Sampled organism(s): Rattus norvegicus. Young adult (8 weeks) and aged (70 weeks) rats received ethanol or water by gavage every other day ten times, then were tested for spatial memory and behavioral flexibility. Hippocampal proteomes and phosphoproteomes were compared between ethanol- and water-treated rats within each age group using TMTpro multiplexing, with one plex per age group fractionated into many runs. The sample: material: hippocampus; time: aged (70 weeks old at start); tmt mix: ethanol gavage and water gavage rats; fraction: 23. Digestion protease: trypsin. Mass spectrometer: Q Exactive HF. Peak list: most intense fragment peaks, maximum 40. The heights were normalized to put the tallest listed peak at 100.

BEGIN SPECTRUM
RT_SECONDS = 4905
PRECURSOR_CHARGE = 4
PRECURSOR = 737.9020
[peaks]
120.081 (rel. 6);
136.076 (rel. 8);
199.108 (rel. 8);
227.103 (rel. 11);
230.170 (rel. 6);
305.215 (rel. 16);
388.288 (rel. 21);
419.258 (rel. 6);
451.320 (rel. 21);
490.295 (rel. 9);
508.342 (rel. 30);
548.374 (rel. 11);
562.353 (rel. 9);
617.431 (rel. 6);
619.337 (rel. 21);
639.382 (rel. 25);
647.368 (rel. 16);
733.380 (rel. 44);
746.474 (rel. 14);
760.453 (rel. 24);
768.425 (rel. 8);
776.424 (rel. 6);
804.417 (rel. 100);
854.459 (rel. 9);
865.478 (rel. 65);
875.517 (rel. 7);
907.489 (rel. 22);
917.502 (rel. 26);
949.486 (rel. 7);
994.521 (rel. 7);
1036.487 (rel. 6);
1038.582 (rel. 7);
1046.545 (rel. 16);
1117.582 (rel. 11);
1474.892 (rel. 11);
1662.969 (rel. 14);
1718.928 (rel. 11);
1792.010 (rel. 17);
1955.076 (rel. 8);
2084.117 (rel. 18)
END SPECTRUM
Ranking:
1. [+304.2071]-NAENAIEALK[+304.2071]EYEPEMGK[+304.2071]: 99%
Chemical formula: C111[13C]21H213N25[15N]6O41S; Monoisotopic mass: 2947.5783 Da; Error: +0.2 ppm; Bond coverage: 17 of 17; Order taken from the database: none
Peaks accounted for: 451.32: y1, 508.34: y2, 639.38: y3, 768.43: y4, 865.48: y5, 994.52: y6, 1718.93: y9, 419.26: b1, 490.30: b2, 619.34: b3, 733.38: b4, 804.42: b5, 917.50: b6, 1046.55: b7, 1117.58: b8, 1662.97: b10, 1792.01: b11, 1955.08: b12, 2084.12: b13, 776.42: a5, 199.11: internal EP-CO, 227.10: internal EP, 562.35: internal K[+304.2071]E, 617.43: internal ALK[+304.2071], 746.47: internal EALK[+304.2071], 854.46: internal K[+304.2071]EYE, 136.08: Y immonium, 305.22: tag ion